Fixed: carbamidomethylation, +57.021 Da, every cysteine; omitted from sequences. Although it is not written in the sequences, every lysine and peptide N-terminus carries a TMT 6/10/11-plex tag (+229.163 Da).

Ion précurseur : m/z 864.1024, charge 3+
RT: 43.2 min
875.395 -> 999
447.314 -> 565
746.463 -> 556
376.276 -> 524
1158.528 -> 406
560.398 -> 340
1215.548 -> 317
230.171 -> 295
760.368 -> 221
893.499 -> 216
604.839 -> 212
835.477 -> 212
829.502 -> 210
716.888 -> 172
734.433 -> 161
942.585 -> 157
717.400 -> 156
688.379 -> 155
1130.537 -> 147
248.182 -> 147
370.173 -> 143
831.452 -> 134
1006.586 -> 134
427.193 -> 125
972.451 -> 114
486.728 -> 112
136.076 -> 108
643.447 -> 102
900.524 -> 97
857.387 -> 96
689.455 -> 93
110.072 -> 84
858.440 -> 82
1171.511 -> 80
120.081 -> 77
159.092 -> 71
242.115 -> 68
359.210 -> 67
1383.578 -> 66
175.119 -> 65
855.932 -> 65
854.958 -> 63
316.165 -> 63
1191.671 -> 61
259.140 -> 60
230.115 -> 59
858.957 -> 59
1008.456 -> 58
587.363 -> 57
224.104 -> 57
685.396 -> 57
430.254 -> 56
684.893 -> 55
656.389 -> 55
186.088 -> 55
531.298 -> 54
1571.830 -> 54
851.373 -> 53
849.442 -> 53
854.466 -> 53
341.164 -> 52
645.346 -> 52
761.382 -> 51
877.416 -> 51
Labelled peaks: 376.28 -> y1 +K, 447.31 -> y2 +A, 560.40 -> y3 +I, 746.46 -> y5 +GE, 893.50 -> y6 +M[Oxidation], 1006.59 -> y7 +L, 1191.67 -> y9 +GQ, 688.38 -> y11²⁺ +PS, 716.89 -> y12²⁺ +G, 359.21 -> b1 +E, 430.25 -> b2 +A, 531.30 -> b3 +T, 645.35 -> b4 +N, 760.37 -> b5 +D, 875.40 -> b6 +D, 972.45 -> b7 +P, 1158.53 -> b8 +W, 1215.55 -> b9 +G, 829.50 -> y6-CH4SO, 942.59 -> y7-CH4SO, 684.89 -> y12-CH4SO²⁺, 849.44 -> y14-H2O²⁺, 857.39 -> b6-H2O, 1130.54 -> a8, 186.09 -> int GQ, 224.10 -> int GPS-H2O, 242.12 -> int GPS, 341.16 -> int PWG, 370.17 -> int PSGQ, 159.09 -> imm W, 230.17 -> cleaved tag, 685.40 -> y12-CH4SO²⁺ M+1
Proposed peptide: EATNDDPWGPSGQLM[Oxidation]GEIAK - almost certain, 99%
PTMs: oxidation on M15; Theoretical neutral mass: 2589.2787 Da; Precursor mass error: +2.6 ppm; Share of listed intensity explained: 69%; Cleavages seen: 16 of 19; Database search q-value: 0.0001; Residues the ladder does not order: P10-S11, G12-Q13, G16-E17

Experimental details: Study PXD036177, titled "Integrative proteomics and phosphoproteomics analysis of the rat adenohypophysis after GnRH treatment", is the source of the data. The sample was prepared from Rattus norvegicus. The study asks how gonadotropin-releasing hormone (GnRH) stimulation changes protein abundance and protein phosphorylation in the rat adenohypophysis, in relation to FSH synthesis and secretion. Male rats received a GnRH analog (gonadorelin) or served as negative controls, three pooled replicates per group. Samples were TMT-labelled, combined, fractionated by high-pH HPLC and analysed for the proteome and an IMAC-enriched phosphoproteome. Conditions of this sample: material: adenohypophysis; multiplexed conditions: negative control and GnRH (gonadorelin) treated. Protein cleavage by trypsin. The measurements used Q Exactive HF as the mass spectrometer and HCD for fragmentation.